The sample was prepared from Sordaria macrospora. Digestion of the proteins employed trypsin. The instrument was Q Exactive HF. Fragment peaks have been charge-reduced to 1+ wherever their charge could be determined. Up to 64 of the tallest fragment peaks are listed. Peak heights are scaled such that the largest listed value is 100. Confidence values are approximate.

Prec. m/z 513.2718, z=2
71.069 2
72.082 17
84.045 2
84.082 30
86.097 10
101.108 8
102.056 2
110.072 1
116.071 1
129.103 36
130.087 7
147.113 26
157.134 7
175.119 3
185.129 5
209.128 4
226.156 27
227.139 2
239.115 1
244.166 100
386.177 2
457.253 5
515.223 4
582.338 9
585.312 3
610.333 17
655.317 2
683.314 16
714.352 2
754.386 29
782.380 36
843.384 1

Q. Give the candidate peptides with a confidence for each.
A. GDGREPAVPK, 99%

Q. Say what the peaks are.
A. 147.113 = y1; 244.166 = y2; 386.177 = b4; 515.223 = b5; 683.314 = b7; 782.380 = b8; 129.103 = y1-18; 130.087 = y1-17; 226.156 = y2-18; 227.139 = y2-17; 655.317 = a7; 754.386 = a8; 72.082 = imm V; 84.045 = imm E-18; 84.082 = imm K-17; 101.108 = imm K; 102.056 = imm E

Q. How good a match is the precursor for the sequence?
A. Theoretical m/z = 513.2724, thus error = -1.1 ppm.

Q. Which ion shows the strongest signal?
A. The peak at m/z 244.166 is y2: the last 2 residues (PK), charge 1+.

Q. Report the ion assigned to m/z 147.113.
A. The identity of the m/z 147.113 peak is y1: the last residue (K), charge 1+.